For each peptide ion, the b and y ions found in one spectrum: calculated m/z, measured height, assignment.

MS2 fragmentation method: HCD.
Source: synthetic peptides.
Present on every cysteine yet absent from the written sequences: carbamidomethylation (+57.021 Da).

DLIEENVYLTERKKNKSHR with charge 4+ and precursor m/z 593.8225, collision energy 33
[175.119, 24] [y_1]
[229.118, 37] [b_2]
[342.202, 4] [b_3]
[399.210, 3] [y_3]
[466.276, 2] [y_11(3+)]
[520.630, 9] [y_12(3+)]
[527.323, 7] [y_8(2+)]
[553.653, 3] [y_13(3+)]
[591.667, 8] [y_14(3+)]
[591.844, 6] [y_9(2+)]
[634.682, 19] [y_15(3+)]
[641.348, 6] [y_5]
[642.368, 29] [y_10(2+)]
[677.696, 29] [y_16(3+)]
[698.910, 47] [y_11(2+)]
[715.391, 26] [y_17(3+)]
[780.442, 100] [y_12(2+)]
[829.976, 28] [y_13(2+)]
[886.998, 32] [y_14(2+)]
[951.519, 43] [y_15(2+)]
[1016.040, 18] [y_16(2+)]

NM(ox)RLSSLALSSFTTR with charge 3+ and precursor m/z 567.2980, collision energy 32
[175.119, 9] [y_1]
[276.167, 3] [y_2]
[353.171, 3] [b_6(2+)]
[377.214, 12] [y_3]
[406.219, 2] [y_7(2+)]
[409.713, 10] [b_7(2+)]
[418.187, 2] [b_3]
[445.232, 14] [b_8(2+)]
[501.774, 4] [b_9(2+)]
[524.283, 23] [y_4]
[531.271, 3] [b_4]
[545.290, 2] [b_10(2+)]
[611.315, 43] [y_5]
[618.303, 6] [b_5]
[662.340, 7] [b_12(2+)]
[698.347, 100] [y_6]
[705.335, 20] [b_6]
[793.422, 6] [y_14(2+)]
[811.431, 35] [y_7]
[818.419, 22] [b_7]
[882.468, 21] [y_8]
[889.456, 56] [b_8]
[995.552, 2] [y_9]
[1002.540, 5] [b_9]
[1082.584, 2] [y_10]

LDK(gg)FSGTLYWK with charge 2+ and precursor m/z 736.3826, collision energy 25
[147.113, 23] [y_1]
[229.118, 5] [b_2]
[333.192, 43] [y_2]
[471.256, 53] [b_3]
[496.255, 28] [y_3]
[609.340, 12] [y_4]
[618.325, 33] [b_4]
[622.327, 100] [y_9(2+)]
[663.330, 3] [b_10(2+)]
[679.841, 59] [y_10(2+)]
[705.357, 11] [b_5]
[710.387, 6] [y_5]
[762.378, 2] [b_6]
[854.441, 85] [y_7]
[863.426, 8] [b_7]
[976.510, 14] [b_8]
[1001.509, 100] [y_8]
[1139.573, 26] [b_9]
[1243.647, 9] [y_9]
[1325.652, 13] [b_10]
[1358.674, 5] [y_10]

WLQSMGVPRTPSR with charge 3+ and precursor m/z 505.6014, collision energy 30
[175.119, 5] [y_1]
[300.171, 6] [b_2]
[357.206, 3] [y_6(2+)]
[428.229, 1] [b_3]
[435.251, 8] [y_8(2+)]
[500.771, 7] [y_9(2+)]
[544.287, 38] [y_10(2+)]
[608.317, 100] [y_11(2+)]
[664.859, 48] [y_12(2+)]
[670.843, 2] [b_12(2+)]
[713.405, 1] [y_6]

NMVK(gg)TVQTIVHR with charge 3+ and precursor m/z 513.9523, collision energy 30
[175.119, 28] [y_1]
[206.127, 5] [y_3(2+)]
[246.091, 44] [b_2]
[262.669, 5] [y_4(2+)]
[312.178, 30] [y_2]
[313.193, 9] [y_5(2+)]
[345.159, 22] [b_3]
[377.222, 7] [y_6(2+)]
[394.210, 4] [b_6(2+)]
[411.246, 88] [y_3]
[426.756, 5] [y_7(2+)]
[477.280, 12] [y_8(2+)]
[524.330, 49] [y_4]
[565.305, 2] [b_9(2+)]
[587.297, 2] [b_4]
[598.349, 61] [y_9(2+)]
[625.378, 100] [y_5]
[647.883, 76] [y_10(2+)]
[713.403, 22] [y_11(2+)]
[753.437, 62] [y_6]
[787.413, 4] [b_6]
[852.505, 20] [y_7]
[953.553, 36] [y_8]
[1016.519, 4] [b_8]

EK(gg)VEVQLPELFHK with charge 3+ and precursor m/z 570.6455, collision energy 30
[147.113, 3] [y_1]
[284.172, 12] [y_2]
[350.187, 3] [b_5(2+)]
[372.188, 4] [b_2]
[385.713, 40] [y_6(2+)]
[414.217, 4] [b_6(2+)]
[431.240, 6] [y_3]
[442.255, 3] [y_7(2+)]
[471.256, 4] [b_3]
[544.324, 9] [y_4]
[600.299, 8] [b_4]
[673.367, 8] [y_5]
[699.367, 14] [b_5]
[770.420, 100] [y_6]
[827.426, 21] [b_6]
[883.504, 12] [y_7]
[940.510, 4] [b_7]
[1011.562, 1] [y_8]

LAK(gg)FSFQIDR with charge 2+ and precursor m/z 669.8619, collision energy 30
[175.119, 11] [y_1]
[185.128, 5] [b_2]
[290.146, 10] [y_2]
[403.230, 9] [y_3]
[427.266, 41] [b_3]
[531.289, 10] [y_4]
[574.335, 8] [b_4]
[577.801, 47] [y_8(2+)]
[613.320, 21] [y_9(2+)]
[661.367, 6] [b_5]
[678.357, 14] [y_5]
[765.389, 57] [y_6]
[808.435, 4] [b_6]
[912.457, 100] [y_7]
[936.494, 2] [b_7]
[1154.595, 13] [y_8]
[1225.632, 4] [y_9]

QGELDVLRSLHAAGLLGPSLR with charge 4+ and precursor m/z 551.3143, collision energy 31
[175.119, 8] [y_1]
[186.087, 1] [b_2]
[236.648, 28] [y_4(2+)]
[265.158, 9] [y_5(2+)]
[288.203, 3] [y_2]
[315.130, 2] [b_3]
[321.700, 2] [y_6(2+)]
[375.235, 21] [y_3]
[416.895, 2] [b_11(3+)]
[440.574, 1] [b_12(3+)]
[472.288, 43] [y_4]
[483.260, 5] [b_14(3+)]
[529.309, 100] [y_5]
[546.320, 1] [y_11(2+)]
[554.005, 1] [y_16(3+)]
[592.348, 1] [y_17(3+)]
[624.838, 4] [b_11(2+)]
[630.042, 2] [y_18(3+)]
[642.393, 37] [y_6]
[660.357, 6] [b_12(2+)]
[673.057, 1] [y_19(3+)]
[692.064, 3] [y_20(3+)]
[695.875, 2] [b_13(2+)]
[724.386, 12] [b_14(2+)]
[755.477, 3] [y_7]
[780.928, 3] [b_15(2+)]
[812.499, 16] [y_8]
[883.536, 8] [y_9]
[954.573, 3] [y_10]
[1111.611, 1] [b_10]